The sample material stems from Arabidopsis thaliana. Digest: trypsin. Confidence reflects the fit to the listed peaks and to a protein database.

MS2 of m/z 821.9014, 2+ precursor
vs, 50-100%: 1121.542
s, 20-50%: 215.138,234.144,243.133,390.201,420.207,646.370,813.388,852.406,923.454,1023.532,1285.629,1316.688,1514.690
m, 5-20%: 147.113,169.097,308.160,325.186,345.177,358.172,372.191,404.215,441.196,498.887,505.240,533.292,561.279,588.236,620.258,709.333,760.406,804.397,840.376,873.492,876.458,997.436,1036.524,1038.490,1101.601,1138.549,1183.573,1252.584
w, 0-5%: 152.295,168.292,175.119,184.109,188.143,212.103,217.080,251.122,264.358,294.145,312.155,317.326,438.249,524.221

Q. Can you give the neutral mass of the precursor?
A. (m/z − 1.00728) × 2 = 1641.788 Da.

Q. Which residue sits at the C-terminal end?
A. Lysine (K).

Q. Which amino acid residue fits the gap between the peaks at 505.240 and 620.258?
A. Measured gap 115.018 versus residue mass 115.027: a match to aspartate (D).

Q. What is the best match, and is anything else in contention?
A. KNDFDFTELLGESK (prob. 99%)

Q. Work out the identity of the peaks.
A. 147.11: y1; 215.14: internal EL-CO; 217.08: internal ES; 234.14: y2; 243.13: internal EL; 345.18: y3-H2O; 358.17: b3; 420.21: y4; 505.24: b4; 533.29: y5; 561.28: y10-NH3²⁺; 620.26: b5; 646.37: y6; 813.39: prec-NH3²⁺; 876.46: y8; 997.44: b8; 1023.53: y9; 1121.54: y10-NH3; 1138.55: y10; 1285.63: y11; 1514.69: y13